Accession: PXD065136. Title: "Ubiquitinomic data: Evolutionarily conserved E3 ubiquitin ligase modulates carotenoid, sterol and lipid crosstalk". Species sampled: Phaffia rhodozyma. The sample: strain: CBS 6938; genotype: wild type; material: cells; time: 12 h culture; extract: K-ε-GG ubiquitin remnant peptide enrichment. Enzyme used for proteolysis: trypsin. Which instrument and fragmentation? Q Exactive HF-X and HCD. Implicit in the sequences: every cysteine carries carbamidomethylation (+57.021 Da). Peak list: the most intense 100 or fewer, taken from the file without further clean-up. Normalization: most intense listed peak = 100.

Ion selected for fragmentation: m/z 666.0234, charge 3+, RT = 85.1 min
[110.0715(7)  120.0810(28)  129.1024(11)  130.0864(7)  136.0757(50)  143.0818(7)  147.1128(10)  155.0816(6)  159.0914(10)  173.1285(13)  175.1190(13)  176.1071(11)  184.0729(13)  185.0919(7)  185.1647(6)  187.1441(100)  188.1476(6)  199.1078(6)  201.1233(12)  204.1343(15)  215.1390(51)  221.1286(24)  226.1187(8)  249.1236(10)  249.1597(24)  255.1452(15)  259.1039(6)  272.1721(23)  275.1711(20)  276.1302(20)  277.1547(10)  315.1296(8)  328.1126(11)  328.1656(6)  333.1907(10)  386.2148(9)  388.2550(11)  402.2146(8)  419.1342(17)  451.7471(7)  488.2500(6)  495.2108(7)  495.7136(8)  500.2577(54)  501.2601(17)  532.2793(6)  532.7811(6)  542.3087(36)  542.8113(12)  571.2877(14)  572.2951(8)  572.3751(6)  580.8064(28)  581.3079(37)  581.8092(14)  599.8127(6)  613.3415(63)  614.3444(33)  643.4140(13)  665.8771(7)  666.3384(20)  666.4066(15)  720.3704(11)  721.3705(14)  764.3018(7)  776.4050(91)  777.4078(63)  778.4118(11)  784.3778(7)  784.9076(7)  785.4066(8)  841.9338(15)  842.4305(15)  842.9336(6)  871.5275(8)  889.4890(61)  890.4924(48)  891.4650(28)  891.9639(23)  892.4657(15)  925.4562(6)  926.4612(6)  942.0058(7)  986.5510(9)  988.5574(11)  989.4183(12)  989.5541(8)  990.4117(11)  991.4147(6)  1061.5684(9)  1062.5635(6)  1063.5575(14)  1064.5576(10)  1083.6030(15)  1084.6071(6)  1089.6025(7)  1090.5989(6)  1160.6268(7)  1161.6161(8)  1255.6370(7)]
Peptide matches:
1. TLVNEALGHGLTESWIAGK (confidence 0.99)
PTMs: none
Elemental formula: C89H142N24O28
Theoretical neutral mass: 1995.0425 Da
Bonds covered: 11 of 18
Protein: Translocase of outer mitochondrial membrane complex, subunit TOM70/TOM72 (A0A0F7SFU9)
Measured neutral mass: 1995.048 Da
Residues the ladder does not order: T1-L2, E5-L7, G10-L11, T12-W15
Interpreted peaks:
m/z 110.0715: H immonium
m/z 129.1024: y1-18
m/z 130.0864: y1-17
m/z 147.1128: y1
m/z 159.0914: W immonium
m/z 187.1441: a2
m/z 188.1476: a2 isotope
m/z 204.1343: y2
m/z 215.1390: b2
m/z 275.1711: y3
m/z 315.1296: int(NEA)
m/z 388.2550: y4
m/z 488.2500: b10-17^2+
m/z 599.8127: y11^2+
m/z 784.9076: y15^2+
m/z 785.4066: y15^2+ isotope
m/z 841.9338: y16^2+
m/z 842.4305: y16^2+ isotope
m/z 842.9336: y16^2+ 2nd isotope
m/z 891.4650: y8
m/z 892.4657: y8 isotope
m/z 1061.5684: y10
m/z 1062.5635: y10 isotope
m/z 1255.6370: y12